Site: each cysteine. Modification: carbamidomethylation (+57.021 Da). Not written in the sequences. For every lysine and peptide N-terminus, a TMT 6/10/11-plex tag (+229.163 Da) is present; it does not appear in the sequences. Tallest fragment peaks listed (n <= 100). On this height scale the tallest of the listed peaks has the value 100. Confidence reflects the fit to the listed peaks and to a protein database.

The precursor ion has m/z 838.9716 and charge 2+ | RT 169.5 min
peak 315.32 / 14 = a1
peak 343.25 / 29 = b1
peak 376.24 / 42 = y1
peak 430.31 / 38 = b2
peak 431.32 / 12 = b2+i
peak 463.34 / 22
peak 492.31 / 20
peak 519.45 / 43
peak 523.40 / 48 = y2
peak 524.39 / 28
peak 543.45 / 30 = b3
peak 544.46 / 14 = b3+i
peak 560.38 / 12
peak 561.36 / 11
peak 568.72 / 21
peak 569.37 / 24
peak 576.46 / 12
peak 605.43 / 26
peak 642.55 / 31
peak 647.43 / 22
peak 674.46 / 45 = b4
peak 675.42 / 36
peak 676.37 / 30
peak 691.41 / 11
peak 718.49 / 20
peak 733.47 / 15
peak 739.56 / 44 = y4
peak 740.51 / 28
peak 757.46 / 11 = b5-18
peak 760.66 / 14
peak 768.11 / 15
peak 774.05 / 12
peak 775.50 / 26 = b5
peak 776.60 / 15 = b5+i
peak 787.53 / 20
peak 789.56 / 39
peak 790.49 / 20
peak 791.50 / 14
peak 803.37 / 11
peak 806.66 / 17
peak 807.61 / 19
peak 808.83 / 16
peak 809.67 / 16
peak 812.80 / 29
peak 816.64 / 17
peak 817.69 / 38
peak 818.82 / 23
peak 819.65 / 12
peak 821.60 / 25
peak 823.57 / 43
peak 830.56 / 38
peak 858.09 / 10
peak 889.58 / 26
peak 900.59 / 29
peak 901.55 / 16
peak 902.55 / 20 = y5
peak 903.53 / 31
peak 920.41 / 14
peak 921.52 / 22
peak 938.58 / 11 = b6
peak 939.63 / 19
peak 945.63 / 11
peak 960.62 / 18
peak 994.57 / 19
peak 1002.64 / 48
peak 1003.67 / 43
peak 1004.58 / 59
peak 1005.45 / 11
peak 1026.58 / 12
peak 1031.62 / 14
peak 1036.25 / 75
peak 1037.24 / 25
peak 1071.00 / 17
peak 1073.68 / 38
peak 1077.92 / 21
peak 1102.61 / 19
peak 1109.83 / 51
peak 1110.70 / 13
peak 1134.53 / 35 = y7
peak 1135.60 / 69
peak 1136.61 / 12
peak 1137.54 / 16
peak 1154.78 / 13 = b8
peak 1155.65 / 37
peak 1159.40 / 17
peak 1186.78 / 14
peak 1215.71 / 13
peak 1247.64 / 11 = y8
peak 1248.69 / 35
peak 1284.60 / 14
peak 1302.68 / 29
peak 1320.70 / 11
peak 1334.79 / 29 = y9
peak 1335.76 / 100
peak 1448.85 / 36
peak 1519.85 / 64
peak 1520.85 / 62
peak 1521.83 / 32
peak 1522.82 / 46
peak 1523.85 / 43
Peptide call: ISIMTYSEFK (confidence 99%)
Elemental formula: C72[13C]8H127N13[15N]2O21S; Theoretical neutral mass: 1675.9261 Da; Cleavages seen: 8 of 9; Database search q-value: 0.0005; From protein: DNA dC->dU-editing enzyme APOBEC-3G (APOBEC3G, Q9HC16); Organism: Homo sapiens; Neutral mass: 1675.929 Da

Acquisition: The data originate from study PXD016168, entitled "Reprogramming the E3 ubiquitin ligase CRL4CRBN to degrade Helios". Material from Homo sapiens was analysed. Sample conditions: run type: fraction series; strain: Jurkat; material: cells; health: T-cell acute lymphoblastic leukemia cell line; time: 4 hours; tmt channels: vehicle (DMSO) x3, ALV1 1 µM, ALV2 1 µM; fraction: 24. Peptides were generated by digestion with trypsin. The spectra come from Orbitrap Fusion Lumos, and fragmentation was by CID. Fragment m/z values are accurate only to about 0.5.